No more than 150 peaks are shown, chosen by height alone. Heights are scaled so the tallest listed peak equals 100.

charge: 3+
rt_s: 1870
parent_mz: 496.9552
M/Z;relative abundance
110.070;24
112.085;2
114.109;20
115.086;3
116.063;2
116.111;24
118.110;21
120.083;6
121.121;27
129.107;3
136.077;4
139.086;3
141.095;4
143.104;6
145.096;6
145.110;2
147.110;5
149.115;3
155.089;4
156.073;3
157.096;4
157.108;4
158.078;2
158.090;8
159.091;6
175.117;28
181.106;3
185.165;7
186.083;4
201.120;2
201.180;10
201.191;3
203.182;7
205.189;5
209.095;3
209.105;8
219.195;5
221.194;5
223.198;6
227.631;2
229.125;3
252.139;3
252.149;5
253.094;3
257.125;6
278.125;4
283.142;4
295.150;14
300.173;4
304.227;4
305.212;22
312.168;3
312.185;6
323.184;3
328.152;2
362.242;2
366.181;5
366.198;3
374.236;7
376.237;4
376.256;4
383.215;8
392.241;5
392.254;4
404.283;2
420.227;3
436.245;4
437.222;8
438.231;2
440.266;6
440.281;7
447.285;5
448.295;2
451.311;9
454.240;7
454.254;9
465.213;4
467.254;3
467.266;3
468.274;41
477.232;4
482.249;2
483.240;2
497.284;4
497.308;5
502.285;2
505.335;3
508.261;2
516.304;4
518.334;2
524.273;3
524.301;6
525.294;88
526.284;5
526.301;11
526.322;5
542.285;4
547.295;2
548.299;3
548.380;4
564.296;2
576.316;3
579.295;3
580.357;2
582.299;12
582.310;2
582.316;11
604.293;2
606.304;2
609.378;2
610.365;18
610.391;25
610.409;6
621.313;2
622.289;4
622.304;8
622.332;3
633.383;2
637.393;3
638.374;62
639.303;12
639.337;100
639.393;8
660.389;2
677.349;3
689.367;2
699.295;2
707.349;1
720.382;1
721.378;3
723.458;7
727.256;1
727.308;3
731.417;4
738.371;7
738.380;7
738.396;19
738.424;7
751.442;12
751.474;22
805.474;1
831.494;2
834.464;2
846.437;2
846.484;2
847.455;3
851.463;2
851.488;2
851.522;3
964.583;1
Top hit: (itraq8)-YGLLVGGAAAHR [confident]
Modified residues: an iTRAQ 8-plex tag on the N-terminus
Molecular formula: C60[13C]7H109N20[15N]O17
Mass error: -5.2 ppm
Bonds covered: 10 of 11
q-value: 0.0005
Source protein: Nicotinate-nucleotide pyrophosphorylase [carboxylating] (QPRT, A0ABI8AAB2)
Location: 155-166
Organism: Felis catus
Stretches of unproven order: A10-H11
Ions assigned: 175.117 (y1), 383.215 (y3), 454.254 (y4), 227.631 (y4^2), 582.316 (y6), 639.337 (y7), 738.396 (y8), 851.488 (y9), 468.274 (b1), 525.294 (b2), 638.374 (b3), 751.474 (b4), 964.583 (b7), 157.108 (y1-18), 158.090 (y1-17), 295.150 (y2-17), 366.181 (y3-17), 437.222 (y4-17), 508.261 (y5-17), 283.142 (y6-17^2), 622.304 (y7-17), 721.378 (y8-17), 834.464 (y9-17), 440.281 (a1), 610.391 (a3), 157.096 (internal-VG), 209.105 (internal-AH), 257.125 (internal-GGAA), 110.070 (immonium H), 136.077 (immonium Y), 305.212 (whole tag), 114.109 (reporter), 116.111 (reporter), 118.110 (reporter), 121.121 (reporter), 526.301 (b2 isotope)

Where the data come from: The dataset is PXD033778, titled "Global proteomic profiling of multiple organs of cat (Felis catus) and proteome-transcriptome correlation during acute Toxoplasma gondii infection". The sample was sourced from Felis catus. Recorded for this sample: time: 7 days post-infection. Digested with trypsin. Instrument = TripleTOF 5600.